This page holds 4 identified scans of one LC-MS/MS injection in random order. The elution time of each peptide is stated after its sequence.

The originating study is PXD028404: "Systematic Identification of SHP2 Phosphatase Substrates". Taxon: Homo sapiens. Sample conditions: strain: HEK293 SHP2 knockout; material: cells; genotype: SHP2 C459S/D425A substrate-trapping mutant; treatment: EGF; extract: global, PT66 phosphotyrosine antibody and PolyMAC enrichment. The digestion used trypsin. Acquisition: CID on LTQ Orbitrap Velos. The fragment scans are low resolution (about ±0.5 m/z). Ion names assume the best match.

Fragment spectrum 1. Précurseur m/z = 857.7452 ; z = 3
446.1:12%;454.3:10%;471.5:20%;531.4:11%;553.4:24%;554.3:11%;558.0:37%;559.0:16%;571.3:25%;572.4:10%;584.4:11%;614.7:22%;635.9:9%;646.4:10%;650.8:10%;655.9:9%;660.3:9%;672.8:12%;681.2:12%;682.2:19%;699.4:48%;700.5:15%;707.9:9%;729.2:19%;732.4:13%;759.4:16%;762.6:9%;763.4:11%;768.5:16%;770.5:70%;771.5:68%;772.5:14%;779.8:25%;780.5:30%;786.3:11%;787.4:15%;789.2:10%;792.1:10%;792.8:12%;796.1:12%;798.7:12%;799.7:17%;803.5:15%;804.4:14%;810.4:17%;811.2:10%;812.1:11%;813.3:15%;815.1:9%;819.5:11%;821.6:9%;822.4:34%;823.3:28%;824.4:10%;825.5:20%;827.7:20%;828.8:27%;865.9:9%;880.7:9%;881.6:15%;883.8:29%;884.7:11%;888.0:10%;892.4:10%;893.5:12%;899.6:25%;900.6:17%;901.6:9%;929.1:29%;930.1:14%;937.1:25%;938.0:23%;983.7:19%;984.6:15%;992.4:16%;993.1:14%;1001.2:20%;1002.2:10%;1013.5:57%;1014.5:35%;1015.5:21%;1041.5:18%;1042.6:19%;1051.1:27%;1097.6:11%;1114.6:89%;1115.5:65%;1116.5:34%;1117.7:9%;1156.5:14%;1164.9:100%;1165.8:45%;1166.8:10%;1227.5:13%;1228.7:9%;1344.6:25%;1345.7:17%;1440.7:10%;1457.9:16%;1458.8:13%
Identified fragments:
y4-17 or b4-18: 454.3
b5-18: 553.4
y9^2+: 558.0
b5: 571.3
b5 13C: 572.4
y5: 584.4
y6 or b6: 699.4
y7: 770.5
b14^2+ or y13^2+: 779.8
y15^2+: 893.5
b8: 899.6
b8 13C: 900.6
y16^2+ or b16^2+: 937.1
y17^2+: 1001.2
y8: 1013.5
b10-18 or y9-17: 1097.6
y9: 1114.6
y9 13C: 1115.5
b20^2+ or y20^2+: 1164.9
b12: 1344.6
b12 13C: 1345.7
Potential peptides:
1) EITQVQSLDTNDITY[Phospho]ADLNLPK (98%)
Retention time: 55.2 min

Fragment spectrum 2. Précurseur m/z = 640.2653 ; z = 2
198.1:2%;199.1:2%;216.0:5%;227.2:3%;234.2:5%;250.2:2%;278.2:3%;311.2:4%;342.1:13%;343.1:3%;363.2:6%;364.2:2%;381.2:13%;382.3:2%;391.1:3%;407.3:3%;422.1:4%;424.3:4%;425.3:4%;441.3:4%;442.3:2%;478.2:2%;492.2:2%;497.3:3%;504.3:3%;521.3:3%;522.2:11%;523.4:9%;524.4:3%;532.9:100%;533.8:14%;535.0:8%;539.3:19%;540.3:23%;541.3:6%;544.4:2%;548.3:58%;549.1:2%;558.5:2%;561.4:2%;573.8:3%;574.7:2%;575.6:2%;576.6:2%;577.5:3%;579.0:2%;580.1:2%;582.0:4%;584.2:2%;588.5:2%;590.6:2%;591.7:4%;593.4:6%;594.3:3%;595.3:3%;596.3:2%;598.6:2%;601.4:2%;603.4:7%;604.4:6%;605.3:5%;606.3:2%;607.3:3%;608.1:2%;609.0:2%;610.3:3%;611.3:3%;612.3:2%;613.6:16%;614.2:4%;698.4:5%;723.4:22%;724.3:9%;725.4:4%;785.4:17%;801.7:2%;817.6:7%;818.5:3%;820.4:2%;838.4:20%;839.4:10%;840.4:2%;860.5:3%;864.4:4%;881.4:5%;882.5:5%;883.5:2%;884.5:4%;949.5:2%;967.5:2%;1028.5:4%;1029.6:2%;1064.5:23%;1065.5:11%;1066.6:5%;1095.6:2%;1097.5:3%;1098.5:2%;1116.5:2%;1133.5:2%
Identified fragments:
b2-18: 198.1
y2: 234.2
y3: 381.2
y3 13C: 382.3
b4-18: 424.3
b4-17: 425.3
y8^2+: 532.9
b5-18: 539.3
b5-17: 540.3
b5-17 13C: 541.3
y4-17: 607.3
y5: 723.4
y5 13C: 724.3
y6: 838.4
y6 13C: 839.4
b7-18: 881.4
y7-18: 949.5
b8-18: 1028.5
y8: 1064.5
y8 13C: 1065.5
Potential peptides:
1) QSPEDVY[Phospho]FSK (99%)
Retention time: 34.4 min

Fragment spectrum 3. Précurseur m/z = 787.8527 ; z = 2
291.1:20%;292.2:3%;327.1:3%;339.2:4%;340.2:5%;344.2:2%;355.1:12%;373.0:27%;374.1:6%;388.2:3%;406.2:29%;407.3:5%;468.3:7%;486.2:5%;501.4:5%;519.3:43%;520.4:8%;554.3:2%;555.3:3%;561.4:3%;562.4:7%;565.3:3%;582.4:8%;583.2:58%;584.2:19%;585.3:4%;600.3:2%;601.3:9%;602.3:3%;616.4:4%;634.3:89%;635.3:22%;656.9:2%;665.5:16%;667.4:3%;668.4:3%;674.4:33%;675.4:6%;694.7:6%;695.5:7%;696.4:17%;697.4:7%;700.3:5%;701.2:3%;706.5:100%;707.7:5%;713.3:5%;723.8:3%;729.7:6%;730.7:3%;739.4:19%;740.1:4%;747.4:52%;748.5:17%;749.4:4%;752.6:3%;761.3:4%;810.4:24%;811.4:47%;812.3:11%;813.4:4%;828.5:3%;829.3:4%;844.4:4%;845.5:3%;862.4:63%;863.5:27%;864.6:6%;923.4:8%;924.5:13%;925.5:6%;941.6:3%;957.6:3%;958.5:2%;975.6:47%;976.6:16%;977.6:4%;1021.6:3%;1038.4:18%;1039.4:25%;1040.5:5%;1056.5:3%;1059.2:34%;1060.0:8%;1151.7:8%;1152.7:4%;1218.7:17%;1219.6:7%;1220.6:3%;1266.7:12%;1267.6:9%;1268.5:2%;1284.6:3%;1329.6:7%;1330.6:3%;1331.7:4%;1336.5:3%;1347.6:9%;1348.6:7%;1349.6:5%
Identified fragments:
y3: 291.1
b3-18: 339.2
b3-17: 340.2
y4-18: 388.2
y4: 406.2
y4 13C: 407.3
y5-18: 501.4
y5: 519.3
y5 13C: 520.4
b4-17: 583.2
b4-17 13C: 584.2
b4: 600.3
y6: 634.3
y6 13C: 635.3
y11-18^2+: 665.5
y11^2+: 674.4
b5-17: 696.4
b5-17 13C: 697.4
b5: 713.3
y7: 747.4
y7 13C: 748.5
b6-18: 810.4
b6-17: 811.4
b6-17 13C: 812.3
b6: 828.5
y8-18: 844.4
y8-18 13C: 845.5
y8: 862.4
y8 13C: 863.5
b7-18: 923.4
b7-17: 924.5
b7-17 13C: 925.5
b7: 941.6
y9-18: 957.6
y9: 975.6
y9 13C: 976.6
b8-18: 1038.4
b8-17: 1039.4
b8-17 13C: 1040.5
b8: 1056.5
y10: 1218.7
y10 13C: 1219.6
b10-18: 1266.7
b10-18 13C: 1267.6
b10: 1284.6
y11-18: 1329.6
y11: 1347.6
y11 13C: 1348.6
Potential peptides:
1) QVEY[Phospho]LDLDLDSGK (99%)
Retention time: 49.1 min

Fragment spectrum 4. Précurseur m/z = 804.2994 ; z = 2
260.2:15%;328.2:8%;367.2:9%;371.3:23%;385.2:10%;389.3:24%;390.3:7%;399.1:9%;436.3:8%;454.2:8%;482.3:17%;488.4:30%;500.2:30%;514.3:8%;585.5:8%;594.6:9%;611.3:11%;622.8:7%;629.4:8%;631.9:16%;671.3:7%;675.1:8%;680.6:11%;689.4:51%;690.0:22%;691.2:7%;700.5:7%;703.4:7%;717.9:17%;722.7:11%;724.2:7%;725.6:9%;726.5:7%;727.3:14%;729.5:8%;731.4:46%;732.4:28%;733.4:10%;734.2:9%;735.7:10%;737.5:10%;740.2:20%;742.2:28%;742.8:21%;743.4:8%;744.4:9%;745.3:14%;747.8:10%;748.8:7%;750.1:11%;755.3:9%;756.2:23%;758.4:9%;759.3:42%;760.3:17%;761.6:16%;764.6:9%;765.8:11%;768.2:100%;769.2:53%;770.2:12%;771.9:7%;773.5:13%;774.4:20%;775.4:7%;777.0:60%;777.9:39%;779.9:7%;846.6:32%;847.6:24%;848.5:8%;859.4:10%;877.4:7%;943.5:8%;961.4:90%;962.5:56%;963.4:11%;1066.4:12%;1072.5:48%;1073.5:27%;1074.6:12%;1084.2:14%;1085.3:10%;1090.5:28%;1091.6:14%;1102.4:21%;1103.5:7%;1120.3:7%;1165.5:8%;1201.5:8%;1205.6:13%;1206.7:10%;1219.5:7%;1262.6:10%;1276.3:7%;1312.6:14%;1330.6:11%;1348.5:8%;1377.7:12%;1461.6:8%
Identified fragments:
y2: 260.2
b3-18: 328.2
y3-18: 371.3
b4-18: 385.2
y3: 389.3
y3 13C: 390.3
y4: 488.4
b5-18: 500.2
y10-18^2+: 622.8
y10^2+: 631.9
y11^2+: 689.4
y5: 731.4
y5 13C: 732.4
b7-18: 744.4
y6: 846.6
b8-18: 859.4
b8: 877.4
y7: 961.4
y7 13C: 962.5
y8: 1090.5
y8 13C: 1091.6
b9-18: 1102.4
b9-18 13C: 1103.5
b9: 1120.3
b10-18: 1201.5
y9: 1205.6
y9 13C: 1206.7
b10: 1219.5
y10: 1262.6
b11: 1348.5
y11: 1377.7
Potential peptides:
1) ETDGDEDDY[Phospho]VEIK (99%)
Retention time: 33.5 min